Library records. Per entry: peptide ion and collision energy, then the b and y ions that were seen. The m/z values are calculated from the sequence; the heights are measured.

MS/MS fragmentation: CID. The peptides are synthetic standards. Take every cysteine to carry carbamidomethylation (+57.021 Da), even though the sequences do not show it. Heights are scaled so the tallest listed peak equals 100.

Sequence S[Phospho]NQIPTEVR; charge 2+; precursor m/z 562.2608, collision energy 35
| 175.119 | 2 | y1
| 274.187 | 3 | y2
| 282.049 | 1 | b2
| 403.230 | 1 | y3
| 410.107 | 10 | b3
| 478.762 | 1 | y8²⁺
| 504.278 | 6 | y4
| 523.191 | 73 | b4
| 601.330 | 100 | y5
| 714.414 | 14 | y6
| 850.334 | 1 | b7
| 949.403 | 2 | b8

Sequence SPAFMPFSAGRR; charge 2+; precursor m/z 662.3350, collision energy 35
| 256.129 | 23 | b3
| 331.220 | 2 | y2
| 388.242 | 5 | y3
| 395.720 | 22 | y7²⁺
| 403.198 | 38 | b4
| 459.279 | 12 | y4
| 461.240 | 25 | y8²⁺
| 534.238 | 78 | b5
| 546.311 | 12 | y5
| 570.293 | 54 | y10²⁺
| 575.279 | 6 | b11²⁺
| 618.819 | 35 | y11²⁺
| 631.291 | 22 | b6
| 693.379 | 5 | y6
| 778.359 | 5 | b7
| 790.432 | 100 | y7
| 865.391 | 26 | b8
| 921.472 | 22 | y8
| 936.428 | 3 | b9
| 993.450 | 8 | b10
| 1068.541 | 17 | y9
| 1139.578 | 6 | y10
| 1149.551 | 49 | b11

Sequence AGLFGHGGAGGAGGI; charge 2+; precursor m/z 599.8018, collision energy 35
| 189.123 | 5 | y2
| 242.150 | 7 | b3
| 246.145 | 16 | y3
| 317.182 | 7 | y4
| 374.203 | 8 | y5
| 389.218 | 5 | b4
| 413.204 | 5 | b10²⁺
| 431.225 | 20 | y6
| 441.714 | 3 | b11²⁺
| 446.240 | 2 | b5
| 477.233 | 8 | b12²⁺
| 479.230 | 25 | y12²⁺
| 502.262 | 8 | y7
| 505.744 | 39 | b13²⁺
| 534.255 | 100 | b14²⁺
| 535.773 | 20 | y13²⁺
| 559.283 | 4 | y8
| 564.283 | 4 | y14²⁺
| 583.299 | 11 | b6
| 616.305 | 10 | y9
| 640.320 | 5 | b7
| 697.342 | 13 | b8
| 753.364 | 6 | y10
| 768.379 | 43 | b9
| 810.385 | 43 | y11
| 825.400 | 21 | b10
| 882.422 | 25 | b11
| 953.459 | 74 | b12
| 957.454 | 18 | y12
| 1010.480 | 27 | b13
| 1067.502 | 23 | b14